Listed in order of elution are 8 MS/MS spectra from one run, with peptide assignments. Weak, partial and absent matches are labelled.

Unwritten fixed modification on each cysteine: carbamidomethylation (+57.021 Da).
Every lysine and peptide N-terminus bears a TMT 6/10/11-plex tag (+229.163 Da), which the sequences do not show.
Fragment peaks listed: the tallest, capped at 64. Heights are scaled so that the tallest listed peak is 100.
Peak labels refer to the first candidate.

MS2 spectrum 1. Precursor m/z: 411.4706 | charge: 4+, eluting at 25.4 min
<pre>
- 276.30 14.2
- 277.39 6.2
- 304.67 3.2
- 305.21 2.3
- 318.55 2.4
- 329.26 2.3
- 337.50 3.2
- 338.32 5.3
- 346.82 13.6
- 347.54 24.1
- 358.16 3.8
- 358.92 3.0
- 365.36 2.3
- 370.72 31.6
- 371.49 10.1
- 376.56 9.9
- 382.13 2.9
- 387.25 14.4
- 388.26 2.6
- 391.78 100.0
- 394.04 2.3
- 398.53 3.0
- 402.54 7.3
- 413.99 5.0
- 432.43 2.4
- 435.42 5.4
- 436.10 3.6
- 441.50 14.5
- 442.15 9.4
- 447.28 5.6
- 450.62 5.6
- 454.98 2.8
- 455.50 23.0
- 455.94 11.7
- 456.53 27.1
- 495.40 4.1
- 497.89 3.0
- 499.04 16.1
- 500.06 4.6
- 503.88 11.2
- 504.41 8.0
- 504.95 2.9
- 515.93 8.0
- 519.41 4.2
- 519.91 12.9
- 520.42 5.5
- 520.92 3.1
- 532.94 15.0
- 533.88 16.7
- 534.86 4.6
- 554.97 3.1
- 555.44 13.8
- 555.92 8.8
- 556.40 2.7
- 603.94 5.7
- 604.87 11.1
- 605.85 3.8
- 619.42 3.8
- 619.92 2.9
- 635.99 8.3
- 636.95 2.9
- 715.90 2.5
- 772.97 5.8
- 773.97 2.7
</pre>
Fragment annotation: b8^3 370.72 | b10^3 456.53 | b6^2 455.50 | b3 499.04 | y4 532.94 | b5^2 387.25 | b8^2 555.44 | b7^2 519.91 | y8^2 503.88 | b2 442.15 | b4 635.99 | y4-NH3 515.93 | b3 isotope 500.06 | b4 isotope 636.95
Sequences that fit: {"VLGHHHQ(deam)AQETR": 0.60, "VLGHHHQAQ(deam)ETR": 0.35}
Localization is not certain.
Protein: ADAMTS-like protein 5 (ADAMTSL5, Q6ZMM2)
Organism: Homo sapiens

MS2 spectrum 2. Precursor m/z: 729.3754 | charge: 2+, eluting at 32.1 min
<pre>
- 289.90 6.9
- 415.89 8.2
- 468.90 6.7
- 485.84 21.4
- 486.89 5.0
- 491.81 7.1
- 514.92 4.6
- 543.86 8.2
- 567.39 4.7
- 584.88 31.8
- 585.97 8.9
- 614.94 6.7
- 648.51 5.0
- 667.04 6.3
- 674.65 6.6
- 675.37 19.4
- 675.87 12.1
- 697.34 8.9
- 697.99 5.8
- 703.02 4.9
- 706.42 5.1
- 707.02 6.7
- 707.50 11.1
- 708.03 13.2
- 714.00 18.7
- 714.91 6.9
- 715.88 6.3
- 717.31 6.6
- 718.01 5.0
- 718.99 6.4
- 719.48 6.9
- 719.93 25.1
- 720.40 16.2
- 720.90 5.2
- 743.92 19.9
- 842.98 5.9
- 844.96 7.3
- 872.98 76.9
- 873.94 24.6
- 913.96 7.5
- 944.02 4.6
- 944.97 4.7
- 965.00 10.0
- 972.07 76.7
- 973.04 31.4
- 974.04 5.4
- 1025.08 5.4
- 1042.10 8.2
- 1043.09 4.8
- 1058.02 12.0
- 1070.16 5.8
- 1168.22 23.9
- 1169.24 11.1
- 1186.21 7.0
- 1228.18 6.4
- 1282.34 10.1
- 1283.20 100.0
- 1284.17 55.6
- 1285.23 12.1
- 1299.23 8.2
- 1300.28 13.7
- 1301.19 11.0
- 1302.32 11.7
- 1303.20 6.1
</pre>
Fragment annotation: b10 1283.20 | b6 872.98 | b7 972.07 | b10 isotope 1284.17 | y5 584.88 | b7 isotope 973.04 | precursor-H2O^2 719.93 | b6 isotope 873.94 | b9 1168.22 | y4 485.84 | b5 743.92 | y6 714.00 | b9 isotope 1169.24 | y5 isotope 585.97 | b2 415.89 | y9 1042.10 | b3 543.86 | y8 913.96 | y6 isotope 714.91 | y2 289.90 | b4 614.94 | y4-NH3 468.90 | y7 842.98 | y9-NH3 1025.08 | y4 isotope 486.89 | y9 isotope 1043.09
Sequences that fit: {"GEQAEEVPVN(deam)R": 0.98}
Modifications: deamidation on N10
Monoisotopic mass: 1456.7361 Da
Share of listed intensity explained: 66%
Protein: Serine protease 56 (PRSS56, P0CW18)
Organism: Homo sapiens
Order not shown by the fragments: G1-E2, P8-V9

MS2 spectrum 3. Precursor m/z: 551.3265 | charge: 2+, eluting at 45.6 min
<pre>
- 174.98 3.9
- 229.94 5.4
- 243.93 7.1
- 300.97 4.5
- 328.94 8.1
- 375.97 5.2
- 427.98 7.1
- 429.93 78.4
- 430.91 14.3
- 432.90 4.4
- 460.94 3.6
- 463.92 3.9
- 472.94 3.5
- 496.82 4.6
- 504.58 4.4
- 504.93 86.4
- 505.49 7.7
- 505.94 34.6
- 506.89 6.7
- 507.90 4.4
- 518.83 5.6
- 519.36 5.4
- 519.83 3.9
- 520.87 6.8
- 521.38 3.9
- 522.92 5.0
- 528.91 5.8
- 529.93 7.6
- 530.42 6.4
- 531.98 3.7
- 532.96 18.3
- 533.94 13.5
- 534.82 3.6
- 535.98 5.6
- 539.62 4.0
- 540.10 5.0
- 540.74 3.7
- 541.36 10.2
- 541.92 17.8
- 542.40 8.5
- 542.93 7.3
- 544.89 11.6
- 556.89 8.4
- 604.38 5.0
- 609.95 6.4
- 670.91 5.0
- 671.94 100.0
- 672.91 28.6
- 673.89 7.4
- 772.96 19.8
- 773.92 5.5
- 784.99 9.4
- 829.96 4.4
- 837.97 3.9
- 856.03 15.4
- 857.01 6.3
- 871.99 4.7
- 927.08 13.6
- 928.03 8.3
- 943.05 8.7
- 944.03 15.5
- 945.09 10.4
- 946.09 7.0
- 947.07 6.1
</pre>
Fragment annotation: b4 671.94 | y4 429.93 | b4 isotope 672.91 | y7 772.96 | precursor-H2O^2 541.92 | b6 856.03 | y4 isotope 430.91 | b7 927.08 | y5 544.89 | b5 784.99 | b3 556.89 | b7 isotope 928.03 | b1 328.94 | b2 427.98 | b6 isotope 857.01 | a3 528.91 | y7 isotope 773.92
Sequences that fit: {"VVQ(deam)DLAAR": 0.98}
Modifications: deamidation on Q3
Monoisotopic mass: 1100.6393 Da
Share of listed intensity explained: 47%
Protein: Laminin subunit beta-2 (LAMB2, P55268)
Organism: Homo sapiens
Order not shown by the fragments: none

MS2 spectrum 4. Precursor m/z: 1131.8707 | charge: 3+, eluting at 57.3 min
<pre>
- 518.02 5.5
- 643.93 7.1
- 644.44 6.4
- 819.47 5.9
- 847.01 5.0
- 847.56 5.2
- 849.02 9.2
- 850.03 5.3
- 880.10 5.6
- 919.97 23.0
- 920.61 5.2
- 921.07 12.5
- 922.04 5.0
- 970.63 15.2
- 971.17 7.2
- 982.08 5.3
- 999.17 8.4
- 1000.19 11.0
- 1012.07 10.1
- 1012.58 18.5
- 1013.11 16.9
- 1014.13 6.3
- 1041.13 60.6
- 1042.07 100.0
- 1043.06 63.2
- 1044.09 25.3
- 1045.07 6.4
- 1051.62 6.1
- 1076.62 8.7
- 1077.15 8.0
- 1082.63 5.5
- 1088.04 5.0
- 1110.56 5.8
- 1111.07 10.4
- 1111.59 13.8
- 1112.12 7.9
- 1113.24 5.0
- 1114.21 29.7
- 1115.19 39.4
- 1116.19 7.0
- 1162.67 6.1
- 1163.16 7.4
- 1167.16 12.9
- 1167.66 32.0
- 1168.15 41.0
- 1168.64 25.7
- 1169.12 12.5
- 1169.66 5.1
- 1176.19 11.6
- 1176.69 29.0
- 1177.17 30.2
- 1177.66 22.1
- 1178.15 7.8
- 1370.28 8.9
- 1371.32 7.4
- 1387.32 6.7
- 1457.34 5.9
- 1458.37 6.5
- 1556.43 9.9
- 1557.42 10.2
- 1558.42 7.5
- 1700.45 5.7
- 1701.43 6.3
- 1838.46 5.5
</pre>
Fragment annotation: b20-H2O^2 1167.66 | b20^2 1176.69 | b17^2 1012.58 | b19-H2O^2 1111.07 | b18^2 1076.62 | b6 920.61 | b14^2 847.56
Sequences that fit: {"CAVCEAPAQAVAVHSQDQSIPPCPQ(deam)TWR": 0.20, "CAVCEAPAQAVAVHSQDQ(deam)SIPPCPQTWR": 0.10, "something else": 0.70}
Localization is not certain.

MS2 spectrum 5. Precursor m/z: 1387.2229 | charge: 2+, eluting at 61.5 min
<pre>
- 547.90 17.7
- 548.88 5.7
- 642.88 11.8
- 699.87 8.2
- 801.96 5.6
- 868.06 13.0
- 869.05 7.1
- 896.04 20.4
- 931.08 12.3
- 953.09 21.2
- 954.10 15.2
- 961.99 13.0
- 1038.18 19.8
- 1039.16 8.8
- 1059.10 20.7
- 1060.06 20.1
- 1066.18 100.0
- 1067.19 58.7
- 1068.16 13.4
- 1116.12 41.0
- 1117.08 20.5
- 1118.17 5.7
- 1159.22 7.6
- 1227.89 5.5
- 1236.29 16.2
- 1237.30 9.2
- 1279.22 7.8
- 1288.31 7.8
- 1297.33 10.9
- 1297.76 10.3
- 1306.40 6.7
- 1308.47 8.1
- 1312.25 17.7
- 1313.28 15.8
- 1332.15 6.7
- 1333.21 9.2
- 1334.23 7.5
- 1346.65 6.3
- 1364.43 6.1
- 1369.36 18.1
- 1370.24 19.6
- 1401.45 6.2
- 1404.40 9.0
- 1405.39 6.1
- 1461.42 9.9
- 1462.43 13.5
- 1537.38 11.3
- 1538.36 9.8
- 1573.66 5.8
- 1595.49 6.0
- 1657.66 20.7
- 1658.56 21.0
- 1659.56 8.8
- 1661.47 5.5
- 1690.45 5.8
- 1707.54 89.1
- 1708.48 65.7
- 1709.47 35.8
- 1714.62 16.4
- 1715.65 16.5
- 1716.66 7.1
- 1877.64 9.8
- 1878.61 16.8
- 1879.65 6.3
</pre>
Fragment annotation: b9 1066.18 | y16 1707.54 | y16 isotope 1708.48 | b9 isotope 1067.19 | y9 1116.12 | b8 953.09 | b16 isotope 1658.56 | b16 1657.66 | y8 1059.10 | y9 isotope 1117.08 | b7 896.04 | a9 1038.18 | y12 1369.36 | y3 547.90 | y11 1312.25 | b17 isotope 1715.65 | b17 1714.62 | b11 1236.29 | y11 isotope 1313.28 | b8 isotope 954.10 | y7 961.99 | a7 868.06 | b4 642.88 | y14 1537.38 | b14 1461.42 | y14 isotope 1538.36 | y18 1877.64 | b11 isotope 1237.30 | b13 1404.40 | b13 isotope 1405.39 | y16-NH3 1690.45 | y3 isotope 548.88
Sequences that fit: {"DGLQGPVGLP(ox)GPAGPVGPP(ox)GEDGDK": 0.70, "something else": 0.30}

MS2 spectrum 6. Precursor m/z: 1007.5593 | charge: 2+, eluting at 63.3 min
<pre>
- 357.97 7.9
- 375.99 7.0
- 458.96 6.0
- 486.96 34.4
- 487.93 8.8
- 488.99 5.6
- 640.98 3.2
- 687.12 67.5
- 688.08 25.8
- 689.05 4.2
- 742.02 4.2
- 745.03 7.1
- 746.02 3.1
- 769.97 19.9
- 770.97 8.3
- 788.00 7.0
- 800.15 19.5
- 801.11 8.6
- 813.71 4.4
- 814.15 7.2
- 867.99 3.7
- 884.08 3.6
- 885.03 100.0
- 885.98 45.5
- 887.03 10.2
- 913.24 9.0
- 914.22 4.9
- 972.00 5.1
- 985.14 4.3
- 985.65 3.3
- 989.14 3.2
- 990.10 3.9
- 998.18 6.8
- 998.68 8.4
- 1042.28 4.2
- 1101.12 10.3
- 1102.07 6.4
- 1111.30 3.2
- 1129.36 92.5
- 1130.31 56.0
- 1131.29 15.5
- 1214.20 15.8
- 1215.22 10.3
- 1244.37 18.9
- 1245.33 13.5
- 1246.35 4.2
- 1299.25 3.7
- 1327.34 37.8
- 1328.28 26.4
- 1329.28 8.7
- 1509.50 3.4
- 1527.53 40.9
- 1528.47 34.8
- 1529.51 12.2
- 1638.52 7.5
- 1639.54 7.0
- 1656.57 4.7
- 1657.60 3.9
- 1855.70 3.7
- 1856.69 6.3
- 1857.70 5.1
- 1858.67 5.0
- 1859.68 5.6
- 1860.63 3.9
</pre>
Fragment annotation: b6 885.03 | y8 1129.36 | y4 687.12 | y8 isotope 1130.31 | b6 isotope 885.98 | y12 1527.53 | b10 1327.34 | y12 isotope 1528.47 | b2 486.96 | b10 isotope 1328.28 | y4 isotope 688.08 | b5 769.97 | y5 800.15 | y9 1244.37 | b9 1214.20 | y9 isotope 1245.33 | b9 isotope 1215.22 | b8 1101.12 | y6 913.24 | b2 isotope 487.93 | y5 isotope 801.11 | b5 isotope 770.97 | y1 375.99 | precursor-H2O^2 998.18 | b8 isotope 1102.07 | a2 458.96 | y2 488.99 | b7 972.00 | y6 isotope 914.22 | y13 1656.57 | y7 1042.28 | a5 742.02 | y13 isotope 1657.60 | b6-NH3 867.99 | a10 1299.25 | y12-H2O 1509.50 | b4 640.98 | y8-H2O 1111.30
Sequences that fit: {"QEPGEN(deam)SEILPTLK": 0.99}
Modifications: deamidation on N6
Monoisotopic mass: 2013.1036 Da
Share of listed intensity explained: 83%
Protein: Glutathione peroxidase 3 (GPX3, P22352)
Organism: Homo sapiens
Order not shown by the fragments: P3-G4, P11-T12

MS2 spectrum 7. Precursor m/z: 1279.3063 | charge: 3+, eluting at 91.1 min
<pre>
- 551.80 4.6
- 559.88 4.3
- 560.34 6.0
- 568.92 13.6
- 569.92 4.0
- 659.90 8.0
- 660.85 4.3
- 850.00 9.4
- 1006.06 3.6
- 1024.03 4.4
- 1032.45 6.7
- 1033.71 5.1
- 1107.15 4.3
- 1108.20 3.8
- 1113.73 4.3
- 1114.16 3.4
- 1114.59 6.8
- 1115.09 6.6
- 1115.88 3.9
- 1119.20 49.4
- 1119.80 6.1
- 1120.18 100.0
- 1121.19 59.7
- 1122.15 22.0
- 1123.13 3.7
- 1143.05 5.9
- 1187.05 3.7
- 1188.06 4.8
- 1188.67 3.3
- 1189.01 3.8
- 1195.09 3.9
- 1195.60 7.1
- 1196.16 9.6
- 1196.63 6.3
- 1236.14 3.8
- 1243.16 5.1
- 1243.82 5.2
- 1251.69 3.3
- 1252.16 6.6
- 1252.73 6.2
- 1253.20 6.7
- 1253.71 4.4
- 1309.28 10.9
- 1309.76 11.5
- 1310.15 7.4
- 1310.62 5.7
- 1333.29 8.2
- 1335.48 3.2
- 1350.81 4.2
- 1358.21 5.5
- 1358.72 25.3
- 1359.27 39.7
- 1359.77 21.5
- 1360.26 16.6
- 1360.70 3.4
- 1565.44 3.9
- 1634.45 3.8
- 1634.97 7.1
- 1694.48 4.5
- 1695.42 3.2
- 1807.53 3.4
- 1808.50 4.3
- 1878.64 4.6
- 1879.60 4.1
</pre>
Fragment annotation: y10 1120.18 | y10 isotope 1121.19 | b23^2 1358.72 | y5 568.92 | b22^2 1309.28 | b6 850.00 | y13 1333.29 | b8 1107.15 | b18^2 1113.73 | y5 isotope 569.92 | b8 isotope 1108.20
Sequences that fit: {"ATVYSVEQDNDLELADAYYLGGVPPDQ(deam)LPPSLR": 0.40, "ATVYSVEQDN(deam)DLELADAYYLGGVPPDQLPPSLR": 0.05, "something else": 0.55}
Localization is not certain.

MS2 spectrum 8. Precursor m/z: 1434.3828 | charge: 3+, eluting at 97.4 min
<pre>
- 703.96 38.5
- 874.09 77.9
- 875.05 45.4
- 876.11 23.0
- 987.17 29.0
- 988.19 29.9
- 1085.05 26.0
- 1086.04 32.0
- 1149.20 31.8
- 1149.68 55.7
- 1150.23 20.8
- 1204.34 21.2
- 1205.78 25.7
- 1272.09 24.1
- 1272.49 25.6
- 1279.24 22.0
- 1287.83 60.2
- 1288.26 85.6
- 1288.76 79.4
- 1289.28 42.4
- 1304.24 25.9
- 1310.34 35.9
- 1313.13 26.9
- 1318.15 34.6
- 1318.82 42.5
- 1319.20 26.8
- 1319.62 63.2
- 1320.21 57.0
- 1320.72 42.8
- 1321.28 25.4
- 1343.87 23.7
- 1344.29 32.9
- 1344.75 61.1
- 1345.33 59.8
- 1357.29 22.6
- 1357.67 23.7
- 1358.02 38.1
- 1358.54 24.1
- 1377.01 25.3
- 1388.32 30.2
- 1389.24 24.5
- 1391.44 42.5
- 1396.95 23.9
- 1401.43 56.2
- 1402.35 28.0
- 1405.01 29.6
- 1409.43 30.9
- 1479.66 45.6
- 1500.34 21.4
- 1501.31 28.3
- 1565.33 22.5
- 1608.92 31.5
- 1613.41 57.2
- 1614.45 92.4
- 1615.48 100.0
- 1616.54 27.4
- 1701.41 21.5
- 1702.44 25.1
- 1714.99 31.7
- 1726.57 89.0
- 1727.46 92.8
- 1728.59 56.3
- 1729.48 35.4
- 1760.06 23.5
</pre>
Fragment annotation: y13 1615.48 | b13 isotope 1727.46 | b13 1726.57 | y23^2 1288.26 | y6 874.09 | y24^2 1344.75 | b12 1613.41 | y25^2 or b24^2 1401.43 | y21^2 1149.68 | y6 isotope 875.05 | y4 703.96 | y29^2 1608.92 | y7 987.17 | y13 isotope 1616.54 | b7 1085.05 | y10 1272.49 | b11 1500.34
Sequences that fit: {"DSDM(ox)DYIQTDAIINYGN(deam)SGGPLVN(deam)LDGEVIGINTLK": 0.15, "DSDM(ox)DYIQTDAIIN(deam)YGNSGGPLVN(deam)LDGEVIGINTLK": 0.15, "DSDM(ox)DYIQ(deam)TDAIINYGNSGGPLVN(deam)LDGEVIGINTLK": 0.10, "DSDM(ox)DYIQTDAIIN(deam)YGN(deam)SGGPLVNLDGEVIGINTLK": 0.05, "something else": 0.55}
Localization is not certain.

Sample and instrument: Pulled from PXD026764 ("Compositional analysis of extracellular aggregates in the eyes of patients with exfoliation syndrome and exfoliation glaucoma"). Sample: Homo sapiens. Lens capsule and aqueous humor from cataract surgery patients with exfoliation syndrome or exfoliation glaucoma were compared with cataract controls using TMT proteomics. The aim was to define the composition of exfoliation material and find biomarkers. Experimental condition: material: lens capsule; fraction: 17% acetonitrile elution step. Protease: trypsin. These are CID spectra acquired on Orbitrap Fusion. Fragments were measured at unit resolution, so match them within 0.5 m/z.